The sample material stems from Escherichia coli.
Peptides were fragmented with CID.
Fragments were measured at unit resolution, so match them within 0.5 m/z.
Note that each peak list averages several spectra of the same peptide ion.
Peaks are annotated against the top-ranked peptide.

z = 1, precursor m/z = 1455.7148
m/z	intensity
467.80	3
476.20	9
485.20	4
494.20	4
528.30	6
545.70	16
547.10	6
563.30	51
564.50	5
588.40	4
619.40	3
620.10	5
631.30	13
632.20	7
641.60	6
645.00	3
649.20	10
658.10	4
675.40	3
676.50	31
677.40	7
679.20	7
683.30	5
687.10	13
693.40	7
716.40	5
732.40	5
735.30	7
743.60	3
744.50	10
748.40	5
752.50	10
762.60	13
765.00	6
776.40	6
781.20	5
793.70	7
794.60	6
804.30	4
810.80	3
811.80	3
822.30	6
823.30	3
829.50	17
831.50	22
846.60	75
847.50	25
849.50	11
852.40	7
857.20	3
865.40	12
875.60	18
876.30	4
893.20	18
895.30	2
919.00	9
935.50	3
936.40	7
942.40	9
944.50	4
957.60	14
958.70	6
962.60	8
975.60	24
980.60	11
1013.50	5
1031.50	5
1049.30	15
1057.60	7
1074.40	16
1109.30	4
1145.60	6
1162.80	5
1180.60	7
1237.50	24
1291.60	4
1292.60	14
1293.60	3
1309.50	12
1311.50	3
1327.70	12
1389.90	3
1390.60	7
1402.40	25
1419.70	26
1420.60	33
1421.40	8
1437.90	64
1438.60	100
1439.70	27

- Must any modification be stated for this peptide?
  None.

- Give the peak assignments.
  476.20 -> y4, 563.30 -> y5, 649.20 -> b6-H2O, 676.50 -> y6, 677.40 -> y6 M+1, 846.60 -> y8, 847.50 -> y8 M+1, 865.40 -> a8, 957.60 -> y9-H2O, 958.70 -> y9-H2O M+1, 962.60 -> b9-H2O, 975.60 -> y9, 980.60 -> b9, 1049.30 -> b10-H2O, 1074.40 -> y10, 1237.50 -> y11, 1309.50 -> b12, 1437.90 -> p-H2O, 1438.60 -> p-NH3

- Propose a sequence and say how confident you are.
  #1 MSYVEGLLSSNQK (very high)

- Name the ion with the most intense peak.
  You are looking at p-NH3 at m/z 1438.60, which corresponds to the whole peptide after loss of ammonia.

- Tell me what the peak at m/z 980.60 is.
  m/z 980.60 is labelled b9, which refers to the first 9 residues (MSYVEGLLS), charge 1+.

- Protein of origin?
  Phosphate acetyltransferase (pta, P0A9M8), residues 72 to 84.

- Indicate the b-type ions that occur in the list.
  b9 and b12.